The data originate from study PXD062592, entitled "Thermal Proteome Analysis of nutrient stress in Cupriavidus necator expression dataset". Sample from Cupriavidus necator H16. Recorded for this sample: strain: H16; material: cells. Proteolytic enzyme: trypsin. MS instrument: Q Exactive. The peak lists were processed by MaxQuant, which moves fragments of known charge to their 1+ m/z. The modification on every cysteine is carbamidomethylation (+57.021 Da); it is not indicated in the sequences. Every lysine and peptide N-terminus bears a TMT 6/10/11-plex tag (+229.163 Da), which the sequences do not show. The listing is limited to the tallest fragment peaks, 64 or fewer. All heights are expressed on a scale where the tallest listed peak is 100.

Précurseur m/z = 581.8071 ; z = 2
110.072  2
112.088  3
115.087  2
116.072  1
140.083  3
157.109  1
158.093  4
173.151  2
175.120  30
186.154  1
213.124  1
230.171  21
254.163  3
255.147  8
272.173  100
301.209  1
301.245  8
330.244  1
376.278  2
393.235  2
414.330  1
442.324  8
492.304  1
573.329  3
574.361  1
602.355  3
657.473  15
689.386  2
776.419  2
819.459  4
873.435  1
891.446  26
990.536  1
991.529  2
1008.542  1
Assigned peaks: {"y(1) +R": 175.120, "y(2) +P": 272.173, "b(2) +VI": 442.324, "b(3) +C": 602.355, "b(4) +S": 689.386, "b(5) +S": 776.419, "b(6) +D": 891.446, "y(1)-H2O": 157.109, "y(1)-NH3": 158.093, "y(2)-H2O": 254.163, "y(2)-NH3": 255.147, "b(6)-H2O": 873.435, "a(1)": 301.245, "a(2)": 414.330, "a(3)": 574.361, "immonium R-NH3": 112.088, "tag ion": 230.171}
Match: VICSSDPR
Estimated confidence: 99%
Other contenders: none found
Chemical formula: C45[13C]4H84N13[15N]O16S
Backbone bonds with an ion: 6 of 7
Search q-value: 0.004
Stretches of unproven order: V1-I2